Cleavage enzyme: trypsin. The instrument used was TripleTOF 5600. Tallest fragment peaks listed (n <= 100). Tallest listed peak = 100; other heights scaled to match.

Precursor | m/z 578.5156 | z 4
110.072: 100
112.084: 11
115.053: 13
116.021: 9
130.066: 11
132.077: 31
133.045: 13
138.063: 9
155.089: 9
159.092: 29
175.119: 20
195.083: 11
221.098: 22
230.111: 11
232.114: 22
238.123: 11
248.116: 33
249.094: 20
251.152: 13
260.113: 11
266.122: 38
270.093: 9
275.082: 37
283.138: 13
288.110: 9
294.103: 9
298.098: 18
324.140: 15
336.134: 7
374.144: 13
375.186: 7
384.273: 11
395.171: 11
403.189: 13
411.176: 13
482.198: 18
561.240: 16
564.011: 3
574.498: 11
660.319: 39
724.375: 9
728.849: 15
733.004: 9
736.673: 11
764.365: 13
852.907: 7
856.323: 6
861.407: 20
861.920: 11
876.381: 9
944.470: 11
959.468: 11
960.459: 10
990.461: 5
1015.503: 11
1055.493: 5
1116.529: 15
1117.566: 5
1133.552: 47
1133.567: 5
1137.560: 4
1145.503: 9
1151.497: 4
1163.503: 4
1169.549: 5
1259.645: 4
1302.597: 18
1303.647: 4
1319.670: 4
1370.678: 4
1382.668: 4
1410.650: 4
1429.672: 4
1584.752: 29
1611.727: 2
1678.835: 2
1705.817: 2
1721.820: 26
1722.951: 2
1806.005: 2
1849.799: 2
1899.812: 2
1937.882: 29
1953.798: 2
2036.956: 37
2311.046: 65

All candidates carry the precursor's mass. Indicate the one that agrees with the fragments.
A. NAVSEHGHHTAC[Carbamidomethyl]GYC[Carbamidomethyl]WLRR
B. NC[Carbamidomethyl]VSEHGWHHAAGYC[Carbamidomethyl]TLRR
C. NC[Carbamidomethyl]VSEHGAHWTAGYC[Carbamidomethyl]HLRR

It's C: NC[Carbamidomethyl]VSEHGAHWTAGYC[Carbamidomethyl]HLRR.

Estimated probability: 0.99
Fragment matches: 110.072 [H immonium]; 660.319 [y10²⁺]; 266.122 [HGA internal]; 2036.956 [y17]; 275.082 [b2]; 1584.752 [y13]; 1937.882 [y16]; 159.092 [W immonium]; 1721.820 [y14]; 175.119 [y1]; 861.407 [y14²⁺]; 1302.597 [y10-NH3]; 298.098 [C[Carbamidomethyl]H internal]; 1116.529 [y9-NH3]; 728.849 [y11²⁺]; 764.365 [y12²⁺]; 374.144 [b3]; 411.176 [C[Carbamidomethyl]HL internal]; 230.111 [TAG internal]; 1015.503 [y8-NH3]; 944.470 [y7-NH3]; 960.459 [y16-H2O²⁺]; 724.375 [y5-NH3]; 733.004 [y18³⁺]; 852.907 [y14-NH3²⁺]; 1133.567 [y9]